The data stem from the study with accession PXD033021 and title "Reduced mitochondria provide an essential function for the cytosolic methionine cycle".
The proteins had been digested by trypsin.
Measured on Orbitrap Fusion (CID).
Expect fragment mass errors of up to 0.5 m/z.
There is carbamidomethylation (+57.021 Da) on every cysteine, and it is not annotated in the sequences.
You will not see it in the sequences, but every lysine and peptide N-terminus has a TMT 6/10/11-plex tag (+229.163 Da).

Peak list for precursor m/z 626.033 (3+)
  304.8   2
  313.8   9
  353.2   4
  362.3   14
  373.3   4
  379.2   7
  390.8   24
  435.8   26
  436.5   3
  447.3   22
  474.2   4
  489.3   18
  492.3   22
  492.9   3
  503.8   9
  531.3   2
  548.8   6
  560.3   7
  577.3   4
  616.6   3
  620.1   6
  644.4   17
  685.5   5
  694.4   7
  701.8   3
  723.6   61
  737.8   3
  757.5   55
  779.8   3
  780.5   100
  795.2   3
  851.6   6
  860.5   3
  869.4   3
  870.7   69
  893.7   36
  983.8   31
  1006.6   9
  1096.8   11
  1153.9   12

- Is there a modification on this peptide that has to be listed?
  None to report.

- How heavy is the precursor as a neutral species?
  (m/z − 1.00728) × 3 = 1875.077 Da.

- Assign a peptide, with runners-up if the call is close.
  EDGLLLLLGPHSNLR 99%

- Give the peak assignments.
  313.8 y5++, 362.3 y6++, 390.8 y7++, 447.3 y8++, 474.2 b2, 489.3 y4, 492.3 b7++, 503.8 y9++, 531.3 b3, 560.3 y10++, 644.4 b4, 685.5 b11-H2O++, 694.4 b11++, 723.6 y6, 757.5 b5, 780.5 y7, 795.2 b13++, 851.6 b14++, 870.7 b6, 893.7 y8, 983.8 b7, 1006.6 y9, 1096.8 b8, 1153.9 b9

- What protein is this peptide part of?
  cysteine desulfurase (PAPYR_904, A0ABQ8UT33), residues 364 to 378.